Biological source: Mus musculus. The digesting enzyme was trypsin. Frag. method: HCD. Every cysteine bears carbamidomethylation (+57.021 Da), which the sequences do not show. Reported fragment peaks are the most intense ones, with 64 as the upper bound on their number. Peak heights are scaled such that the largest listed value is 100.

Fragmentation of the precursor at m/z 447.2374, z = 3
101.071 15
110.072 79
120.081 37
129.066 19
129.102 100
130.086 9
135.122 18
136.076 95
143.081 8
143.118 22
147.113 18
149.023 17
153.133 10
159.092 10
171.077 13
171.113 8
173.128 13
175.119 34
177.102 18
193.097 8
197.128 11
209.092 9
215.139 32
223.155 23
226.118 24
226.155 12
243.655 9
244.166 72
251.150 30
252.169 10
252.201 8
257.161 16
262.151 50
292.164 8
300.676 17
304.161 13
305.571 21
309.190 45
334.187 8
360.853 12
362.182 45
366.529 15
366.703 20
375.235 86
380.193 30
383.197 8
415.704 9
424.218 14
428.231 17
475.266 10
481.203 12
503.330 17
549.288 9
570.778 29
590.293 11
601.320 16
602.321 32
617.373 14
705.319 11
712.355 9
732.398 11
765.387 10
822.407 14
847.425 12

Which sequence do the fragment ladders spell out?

The precursor's neutral mass is 1338.690 Da, given m/z 447.2374 and charge 3+.

We read the y series from the C-terminus, starting from water plus a proton (19.018):
y1 175.119: +156.101 = R
y2 262.151: +87.032 = S
y3 375.235: +113.084 = L/I
y4 503.330: +128.095 = K
y5 617.373: +114.043 = N
y6 732.398: +115.025 = a gap consistent with D
y7 847.425: +115.027 = D
Step from the last y ion to MH+: 492.27 = a gap (residues unknown)

What the steps support is (492.27 Da)D(115.025 Da)NKLSR; they leave the rest open. Mass does not tell L from I, so L stands for either.

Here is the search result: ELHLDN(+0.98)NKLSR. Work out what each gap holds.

ELHL weighs 492.270, for the gap of 492.27.
N(+0.98) weighs 115.027, for the gap of 115.025.
The peptide's calculated mass is 1338.689 Da.

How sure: 0.99
Explained peaks:
110.072	imm H
175.119	y1
215.139	a2
243.655	y4-NH3++
252.169	y4++
262.151	y2
300.676	y5-NH3++
309.190	y5++
362.182	b3-H2O
366.529	y9+++
366.703	y6++
375.235	y3
380.193	b3
415.704	y7-NH3++
424.218	y7++
475.266	b4-H2O
481.203	internal-HLDN(+0.98)
503.330	y4
549.288	y9++
590.293	b5-H2O
617.373	y5
705.319	b6-H2O
732.398	y6
847.425	y7